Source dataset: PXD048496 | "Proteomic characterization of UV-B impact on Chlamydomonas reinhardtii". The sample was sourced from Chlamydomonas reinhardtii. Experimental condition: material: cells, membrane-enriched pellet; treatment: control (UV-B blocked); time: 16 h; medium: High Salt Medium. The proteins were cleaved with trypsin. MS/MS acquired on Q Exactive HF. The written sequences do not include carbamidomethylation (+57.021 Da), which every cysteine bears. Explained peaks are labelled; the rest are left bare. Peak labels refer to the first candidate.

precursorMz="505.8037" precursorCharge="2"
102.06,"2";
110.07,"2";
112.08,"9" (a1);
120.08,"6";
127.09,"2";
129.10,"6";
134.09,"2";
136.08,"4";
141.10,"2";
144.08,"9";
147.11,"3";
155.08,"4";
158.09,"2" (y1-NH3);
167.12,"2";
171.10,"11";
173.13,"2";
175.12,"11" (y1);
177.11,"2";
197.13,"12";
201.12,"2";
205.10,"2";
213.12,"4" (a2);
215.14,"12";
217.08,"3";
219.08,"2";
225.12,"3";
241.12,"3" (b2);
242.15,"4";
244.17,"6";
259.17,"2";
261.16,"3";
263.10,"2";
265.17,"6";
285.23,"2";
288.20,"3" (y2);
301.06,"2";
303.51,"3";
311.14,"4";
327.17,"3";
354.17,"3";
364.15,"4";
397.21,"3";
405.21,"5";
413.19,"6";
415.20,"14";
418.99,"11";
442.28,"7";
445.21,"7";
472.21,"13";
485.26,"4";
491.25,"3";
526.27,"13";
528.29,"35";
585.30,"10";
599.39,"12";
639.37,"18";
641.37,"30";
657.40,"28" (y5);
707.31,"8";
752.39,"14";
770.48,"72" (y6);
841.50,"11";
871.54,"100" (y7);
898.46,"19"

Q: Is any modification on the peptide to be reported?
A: Affirmative: acetylation on the N-terminus.

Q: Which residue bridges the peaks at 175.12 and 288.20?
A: Spacing 113.08 -> leucine or isoleucine (L/I), residue mass 113.08.

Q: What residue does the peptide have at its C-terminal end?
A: Arginine, written R.

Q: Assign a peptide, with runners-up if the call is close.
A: (ac)-PTIQQLIR (0.95)